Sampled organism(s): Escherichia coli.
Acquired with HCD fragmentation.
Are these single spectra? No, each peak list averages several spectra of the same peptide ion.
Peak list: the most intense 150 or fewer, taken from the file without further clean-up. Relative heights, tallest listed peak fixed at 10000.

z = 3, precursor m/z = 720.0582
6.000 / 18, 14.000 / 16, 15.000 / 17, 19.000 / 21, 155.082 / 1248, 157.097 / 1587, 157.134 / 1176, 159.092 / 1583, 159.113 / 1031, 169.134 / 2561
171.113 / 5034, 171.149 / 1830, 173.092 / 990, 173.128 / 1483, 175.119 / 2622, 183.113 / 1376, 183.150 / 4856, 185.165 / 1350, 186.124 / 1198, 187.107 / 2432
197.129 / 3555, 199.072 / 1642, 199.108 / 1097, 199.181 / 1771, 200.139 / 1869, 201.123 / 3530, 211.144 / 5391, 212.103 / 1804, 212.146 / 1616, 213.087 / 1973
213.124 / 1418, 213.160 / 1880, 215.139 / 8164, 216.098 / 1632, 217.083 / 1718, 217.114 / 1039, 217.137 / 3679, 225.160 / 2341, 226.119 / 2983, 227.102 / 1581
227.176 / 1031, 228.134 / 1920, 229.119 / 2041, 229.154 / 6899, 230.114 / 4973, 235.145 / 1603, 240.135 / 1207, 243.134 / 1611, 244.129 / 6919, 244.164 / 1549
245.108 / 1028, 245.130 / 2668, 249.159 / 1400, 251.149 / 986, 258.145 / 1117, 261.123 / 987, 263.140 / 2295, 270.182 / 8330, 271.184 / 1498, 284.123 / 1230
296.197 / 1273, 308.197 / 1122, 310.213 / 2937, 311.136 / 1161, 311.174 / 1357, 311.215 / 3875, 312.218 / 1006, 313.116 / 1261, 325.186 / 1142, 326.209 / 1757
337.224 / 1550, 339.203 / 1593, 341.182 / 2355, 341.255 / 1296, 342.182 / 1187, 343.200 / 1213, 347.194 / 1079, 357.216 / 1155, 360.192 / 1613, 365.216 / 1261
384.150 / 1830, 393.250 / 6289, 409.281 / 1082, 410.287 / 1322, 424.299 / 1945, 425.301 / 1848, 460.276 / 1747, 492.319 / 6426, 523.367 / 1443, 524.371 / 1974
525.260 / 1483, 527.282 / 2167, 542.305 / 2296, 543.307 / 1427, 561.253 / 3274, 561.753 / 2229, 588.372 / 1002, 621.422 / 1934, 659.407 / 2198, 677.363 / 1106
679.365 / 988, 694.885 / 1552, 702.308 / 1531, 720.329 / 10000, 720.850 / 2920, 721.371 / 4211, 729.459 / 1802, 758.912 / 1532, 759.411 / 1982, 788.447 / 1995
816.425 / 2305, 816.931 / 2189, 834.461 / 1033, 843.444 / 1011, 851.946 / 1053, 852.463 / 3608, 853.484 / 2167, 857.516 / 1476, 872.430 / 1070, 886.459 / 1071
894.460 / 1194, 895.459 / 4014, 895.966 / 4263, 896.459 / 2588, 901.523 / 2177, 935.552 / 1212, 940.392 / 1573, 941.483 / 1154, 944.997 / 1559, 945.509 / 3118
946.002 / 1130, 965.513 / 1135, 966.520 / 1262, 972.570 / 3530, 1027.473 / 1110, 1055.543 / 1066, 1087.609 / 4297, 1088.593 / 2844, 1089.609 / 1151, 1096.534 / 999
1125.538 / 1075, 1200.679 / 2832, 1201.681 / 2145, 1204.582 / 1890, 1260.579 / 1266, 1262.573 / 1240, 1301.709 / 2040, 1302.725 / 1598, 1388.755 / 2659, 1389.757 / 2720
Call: IGVVSADGASTLDALEAKLAEK
Chance of being right: 99%
Other candidates: -
Chemical formula: C93H160N24O34
Share of listed intensity explained: 24%
Ion assignments: 171.113 is b2+ | 258.145 is y2-H2O+ | 270.182 is b3+ | 271.184 is b3+ iso1 | 347.194 is y3+ | 460.276 is y4+ | 588.372 is y5+ | 659.407 is y6+ | 694.885 is y13++ | 758.912 is y15++ | 759.411 is y15++ iso1 | 788.447 is y7+ | 816.425 is y16++ | 816.931 is y16++ iso1 | 851.946 is y17++ | 886.459 is y18-H2O++ | 895.459 is y18++ | 895.966 is y18++ iso1 | 896.459 is y18++ iso2 | 901.523 is y8+ | 944.997 is y19++ | 945.509 is y19++ iso1 | 946.002 is y19++ iso2 | 972.570 is y9+ | 1087.609 is y10+ | 1200.679 is y11+ | 1201.681 is y11+ iso1 | 1301.709 is y12+ | 1302.725 is y12+ iso1 | 1388.755 is y13+ | 1389.757 is y13+ iso1